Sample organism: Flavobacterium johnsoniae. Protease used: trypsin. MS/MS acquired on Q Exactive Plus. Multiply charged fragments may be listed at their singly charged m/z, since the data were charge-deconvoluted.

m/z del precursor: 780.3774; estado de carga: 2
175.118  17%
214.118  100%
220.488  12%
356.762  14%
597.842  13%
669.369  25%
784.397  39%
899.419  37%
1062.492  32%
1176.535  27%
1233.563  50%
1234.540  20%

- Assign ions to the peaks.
  y1 = 175.118, b2 = 214.118, y5 = 669.369, y6 = 784.397, y7 = 899.419, y8 = 1062.492, y9 = 1176.535, y10 = 1233.563

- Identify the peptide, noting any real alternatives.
  VNLGNYN(deam)DFYIAR - confident

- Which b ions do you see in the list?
  b2.

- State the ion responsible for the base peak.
  The peak at m/z 214.118 is the ion b2, which here means the first 2 residues (VN), charge 1+.

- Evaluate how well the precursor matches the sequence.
  That is an error of -0.9 ppm, since the calculated m/z is 780.3781.